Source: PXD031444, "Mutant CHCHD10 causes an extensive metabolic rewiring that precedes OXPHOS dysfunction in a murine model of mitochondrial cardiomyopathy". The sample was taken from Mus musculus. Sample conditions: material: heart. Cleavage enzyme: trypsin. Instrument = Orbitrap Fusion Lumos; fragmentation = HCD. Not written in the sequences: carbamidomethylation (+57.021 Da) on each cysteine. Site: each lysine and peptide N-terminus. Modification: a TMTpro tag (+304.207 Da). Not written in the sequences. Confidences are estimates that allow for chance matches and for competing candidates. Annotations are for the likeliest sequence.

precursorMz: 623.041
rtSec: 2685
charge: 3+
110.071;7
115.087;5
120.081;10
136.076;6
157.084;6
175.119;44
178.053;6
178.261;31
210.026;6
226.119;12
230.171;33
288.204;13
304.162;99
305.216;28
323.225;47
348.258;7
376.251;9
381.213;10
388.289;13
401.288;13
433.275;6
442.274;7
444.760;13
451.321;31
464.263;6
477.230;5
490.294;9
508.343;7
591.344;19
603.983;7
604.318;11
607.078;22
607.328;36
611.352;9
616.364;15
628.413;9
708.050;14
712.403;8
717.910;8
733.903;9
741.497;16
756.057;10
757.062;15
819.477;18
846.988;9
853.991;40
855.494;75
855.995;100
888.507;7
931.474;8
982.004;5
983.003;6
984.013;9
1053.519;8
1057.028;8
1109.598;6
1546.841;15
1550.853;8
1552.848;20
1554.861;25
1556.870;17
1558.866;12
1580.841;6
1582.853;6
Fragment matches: b3^2+ (323.225); y1 (451.321); cleaved tag (305.216); b4-NH3 (741.497); y2 (611.352); b3-NH3 (628.413); b1 (376.251); y3 (712.403); a1 (348.258); y7 (1109.598)
Sequences that fit:
* ALRLPQTATCK (90%)
Molecular formula: C69[13C]14H145N19[15N]4O22S
Theoretical neutral mass: 1866.1006 Da
Matched intensity: 15%
Precursor neutral mass: 1866.101 Da